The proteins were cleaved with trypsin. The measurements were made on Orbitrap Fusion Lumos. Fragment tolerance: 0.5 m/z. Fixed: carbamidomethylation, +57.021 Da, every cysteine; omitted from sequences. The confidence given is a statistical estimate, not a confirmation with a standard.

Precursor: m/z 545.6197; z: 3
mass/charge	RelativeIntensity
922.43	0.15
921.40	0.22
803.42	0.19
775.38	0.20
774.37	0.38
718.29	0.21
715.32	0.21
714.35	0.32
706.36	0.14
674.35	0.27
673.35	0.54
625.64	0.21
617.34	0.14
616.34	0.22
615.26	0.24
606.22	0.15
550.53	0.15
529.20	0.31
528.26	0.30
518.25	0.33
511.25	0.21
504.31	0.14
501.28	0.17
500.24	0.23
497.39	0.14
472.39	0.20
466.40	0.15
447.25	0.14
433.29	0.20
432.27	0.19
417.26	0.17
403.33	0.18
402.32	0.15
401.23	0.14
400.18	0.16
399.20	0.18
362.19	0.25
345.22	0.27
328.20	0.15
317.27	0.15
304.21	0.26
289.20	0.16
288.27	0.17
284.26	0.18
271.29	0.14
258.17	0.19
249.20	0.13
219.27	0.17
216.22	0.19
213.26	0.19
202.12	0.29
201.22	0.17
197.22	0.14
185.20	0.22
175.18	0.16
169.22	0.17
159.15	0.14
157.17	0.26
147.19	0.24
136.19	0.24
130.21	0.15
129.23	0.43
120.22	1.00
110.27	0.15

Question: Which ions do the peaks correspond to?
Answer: 147.19 y1 +K | 317.27 y3 +AV | 159.15 y3++ | 432.27 y4 +D | 616.34 y6 +AI | 673.35 y7 +G | 774.37 y8 +T | 921.40 y9 +F | 511.25 y10++ +V | 157.17 b2 +GV | 304.21 b3 +M[Oxidation] | 518.25 b5 +VD | 615.26 b6 +P | 714.35 b7 +V | 528.26 y5-NH3 | 500.24 b5-H2O | 129.23 a2 or y1-H2O | 120.22 imm(F) | 674.35 y7 isotope | 775.38 y8 isotope | 922.43 y9 isotope

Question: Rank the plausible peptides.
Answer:
1) GVM[Oxidation]VDPVFTGAIDAVK (prob. 99%)